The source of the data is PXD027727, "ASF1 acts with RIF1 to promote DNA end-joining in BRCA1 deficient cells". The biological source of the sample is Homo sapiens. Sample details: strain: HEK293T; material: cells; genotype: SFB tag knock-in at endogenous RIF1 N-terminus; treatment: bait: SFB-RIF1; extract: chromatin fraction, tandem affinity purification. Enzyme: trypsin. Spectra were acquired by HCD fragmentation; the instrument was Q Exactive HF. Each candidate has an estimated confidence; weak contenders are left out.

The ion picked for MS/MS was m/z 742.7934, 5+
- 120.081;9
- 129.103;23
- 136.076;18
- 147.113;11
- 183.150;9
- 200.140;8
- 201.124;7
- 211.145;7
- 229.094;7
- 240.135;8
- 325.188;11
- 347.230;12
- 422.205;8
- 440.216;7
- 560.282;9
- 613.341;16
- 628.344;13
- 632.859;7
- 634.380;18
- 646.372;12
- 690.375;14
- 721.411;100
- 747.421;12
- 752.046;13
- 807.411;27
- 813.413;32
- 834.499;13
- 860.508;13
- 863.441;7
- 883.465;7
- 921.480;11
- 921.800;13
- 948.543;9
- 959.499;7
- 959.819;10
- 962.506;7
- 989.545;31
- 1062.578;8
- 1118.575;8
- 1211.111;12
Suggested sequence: RQTFITLEKFDGSENRPFSPSPLNNISSTVTVK (good, 90%)
Calculated mass: 3708.9111 Da
Precursor error: +5.2 ppm
Matched intensity: 76%
Cleavages seen: 15 of 32
Organism: Homo sapiens
Precursor neutral mass: 3708.931 Da
Residues the ladder does not order: R1-I5, K9-F10, G12-S19, P20-S21, P22-L23, S28-V30, T31-V32
Fragment annotation: 147.113 (y1); 347.230 (y3); 634.380 (y6); 721.411 (y7); 834.499 (y8); 948.543 (y9); 1062.578 (y10); 646.372 (b5); 747.421 (b6); 860.508 (b7); 989.545 (b8); 632.859 (b10^2+); 690.375 (b11^2+); 752.046 (b19^3+); 813.413 (b21^3+); 883.465 (b23^3+); 921.480 (b24^3+); 959.499 (b25^3+); 129.103 (y1-H2O); 628.344 (y12-NH3^2+); 1118.575 (b19-H2O^2+); 1211.111 (b21-NH3^2+); 183.150 (internal-PL-CO); 201.124 (internal-IS); 211.145 (internal-PL); 229.094 (internal-NN); 325.188 (internal-PLN); 120.081 (Imm-F)